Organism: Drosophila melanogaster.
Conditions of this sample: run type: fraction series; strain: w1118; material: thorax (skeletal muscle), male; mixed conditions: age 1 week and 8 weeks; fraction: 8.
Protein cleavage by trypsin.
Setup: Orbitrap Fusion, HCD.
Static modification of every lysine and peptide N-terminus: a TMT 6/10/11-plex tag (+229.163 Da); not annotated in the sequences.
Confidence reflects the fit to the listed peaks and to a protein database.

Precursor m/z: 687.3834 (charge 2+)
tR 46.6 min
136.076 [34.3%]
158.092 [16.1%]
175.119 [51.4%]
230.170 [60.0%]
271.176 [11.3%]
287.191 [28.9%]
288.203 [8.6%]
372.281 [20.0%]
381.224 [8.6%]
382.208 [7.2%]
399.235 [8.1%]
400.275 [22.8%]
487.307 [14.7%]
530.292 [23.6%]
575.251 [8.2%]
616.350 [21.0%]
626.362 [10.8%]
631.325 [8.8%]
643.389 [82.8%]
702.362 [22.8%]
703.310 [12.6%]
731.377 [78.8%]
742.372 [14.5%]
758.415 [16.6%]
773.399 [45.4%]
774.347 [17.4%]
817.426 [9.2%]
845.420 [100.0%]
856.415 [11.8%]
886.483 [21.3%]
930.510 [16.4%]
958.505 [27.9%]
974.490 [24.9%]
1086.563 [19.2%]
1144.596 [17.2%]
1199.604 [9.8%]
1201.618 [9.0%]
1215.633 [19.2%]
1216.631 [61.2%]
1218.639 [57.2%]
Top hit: GISEDNIQLR
P(correct): 0.99
Elemental formula: C55[13C]4H101N16[15N]O20
Monoisotopic mass: 1372.7513 Da
Cleavages seen: 9 of 9
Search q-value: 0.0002
Precursor neutral mass: 1372.752 Da
Order not shown by the fragments: none
Peaks accounted for:
136.076 [34.3%] "?"
158.092 [16.1%] "y1-NH3"
175.119 [51.4%] "y1"
230.170 [60.0%] "tag ion"
271.176 [11.3%] "y2-NH3"
287.191 [28.9%] "b1"
288.203 [8.6%] "y2"
372.281 [20.0%] "a2"
381.224 [8.6%] "?"
382.208 [7.2%] "?"
399.235 [8.1%] "y3-NH3"
400.275 [22.8%] "b2"
487.307 [14.7%] "b3"
530.292 [23.6%] "?"
575.251 [8.2%] "?"
616.350 [21.0%] "b4"
626.362 [10.8%] "y5-NH3"
631.325 [8.8%] "?"
643.389 [82.8%] "y5"
702.362 [22.8%] "?"
703.310 [12.6%] "?"
731.377 [78.8%] "b5"
742.372 [14.5%] "?"
758.415 [16.6%] "y6"
773.399 [45.4%] "?"
774.347 [17.4%] "?"
817.426 [9.2%] "a6"
845.420 [100.0%] "b6"
856.415 [11.8%] "?"
886.483 [21.3%] "?"
930.510 [16.4%] "a7"
958.505 [27.9%] "b7"
974.490 [24.9%] "y8"
1086.563 [19.2%] "b8"
1144.596 [17.2%] "?"
1199.604 [9.8%] "?"
1201.618 [9.0%] "?"
1215.633 [19.2%] "?"
1216.631 [61.2%] "?"
1218.639 [57.2%] "?"